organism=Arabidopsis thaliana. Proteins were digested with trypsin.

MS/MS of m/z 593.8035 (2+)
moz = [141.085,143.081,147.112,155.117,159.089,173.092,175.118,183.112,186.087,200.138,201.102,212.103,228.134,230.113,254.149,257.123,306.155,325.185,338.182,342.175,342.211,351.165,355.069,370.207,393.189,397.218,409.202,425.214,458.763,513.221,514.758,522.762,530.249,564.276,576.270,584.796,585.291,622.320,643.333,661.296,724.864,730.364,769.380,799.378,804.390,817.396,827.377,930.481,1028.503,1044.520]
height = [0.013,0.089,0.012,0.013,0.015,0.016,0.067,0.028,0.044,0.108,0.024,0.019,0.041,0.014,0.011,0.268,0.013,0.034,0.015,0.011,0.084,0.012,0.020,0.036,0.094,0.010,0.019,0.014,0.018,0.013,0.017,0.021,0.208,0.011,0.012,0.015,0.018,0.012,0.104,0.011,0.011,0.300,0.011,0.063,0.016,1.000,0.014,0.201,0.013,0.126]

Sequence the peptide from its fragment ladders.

For precursor m/z 593.8035 and charge 2+: neutral mass 1185.592 Da.

y ions, from the C-terminus, starting at water plus a proton (19.018):
y1 175.118: +156.100 = R
y2 306.155: +131.037 = M
y3 393.189: +87.034 = S
y4 530.249: +137.060 = H
y5 643.333: +113.084 = L/I
y6 730.364: +87.031 = S
y7 817.396: +87.032 = S
y8 930.481: +113.085 = L/I
y9 1044.520: +114.039 = N
The last y ion falls 142.08 short of MH+, which corresponds to a mass that would fit A + A

The b-ion series, read from the N-terminus, with a start of 1.007 (one proton):
b2 143.081: +142.074 = a mass that would fit A + A
b3 257.123: +114.042 = N
b4 370.207: +113.084 = L/I

Partial sequence: [142.074]NLSSLHSMR. Leu and Ile weigh the same, so both are written L.

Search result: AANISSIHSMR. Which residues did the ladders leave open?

The gap of 142.074 is AA, calculated 142.074.
Whole peptide: calculated 1185.592 Da, measured 1185.592.

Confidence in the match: secure
Annotated peaks:
y(1)+: 175.118
y(2)+: 306.155
y(3)+: 393.189
y(4)+: 530.249
y(5)+: 643.333
y(6)+: 730.364
y(7)+: 817.396
y(7)++: 409.202
y(8)+: 930.481
y(9)+: 1044.520
y(9)++: 522.762
b(2)+: 143.081
b(3)+: 257.123
b(4)+: 370.207
y(4)-NH3+: 513.221
y(7)-H2O+: 799.378
a(4)+: 342.211
precursor-H2O++: 584.796
precursor-NH3++: 585.291
int AN: 186.087
int NI-CO: 200.138
int NI: 228.134
int SIH: 338.182
int SSIH: 425.214